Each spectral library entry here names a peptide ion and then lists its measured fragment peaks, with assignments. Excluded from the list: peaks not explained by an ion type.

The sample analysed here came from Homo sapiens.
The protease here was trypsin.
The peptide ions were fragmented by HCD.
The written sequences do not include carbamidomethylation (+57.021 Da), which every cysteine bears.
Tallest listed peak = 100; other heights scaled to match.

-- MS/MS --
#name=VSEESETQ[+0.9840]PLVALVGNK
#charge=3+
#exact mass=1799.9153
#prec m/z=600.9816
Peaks
1101.501[14] "b10"
1083.483[6] "b10-H2O"
910.574[72] "y9"
891.358[30] "b8"
873.348[26] "b8-H2O"
813.521[22] "y8"
762.312[6] "b7"
744.304[20] "b7-H2O"
700.437[100] "y7"
661.265[9] "b6"
643.256[8] "b6-H2O"
593.402[7] "internal-PLVALV"
530.332[39] "y5"
514.215[5] "b5-H2O"
494.337[8] "internal-PLVAL"
455.791[64] "y9++"
445.193[12] "b4"
417.246[46] "y4"
381.251[7] "internal-PLVA"
346.126[15] "internal-SEE"
328.115[10] "internal-SEE-H2O"
318.178[43] "y3"
316.151[6] "b3"
310.213[11] "internal-PLV"
298.141[9] "b3-H2O"
284.198[9] "internal-LVA"
261.156[11] "y2"
259.094[6] "internal-EE"
244.130[5] "y2-NH3"
231.098[9] "internal-ET"
217.083[11] "internal-SE"
213.087[8] "internal-ET-H2O"
211.145[32] "internal-PL"
199.072[6] "internal-SE-H2O"
187.108[11] "b2"
185.129[5] "internal-AL"
183.150[34] "internal-PL-CO"
171.113[6] "internal-VA"
159.113[10] "a2"
157.134[5] "internal-AL-CO"
147.113[10] "y1"
129.103[18] "y1-H2O"
Certainty: 99%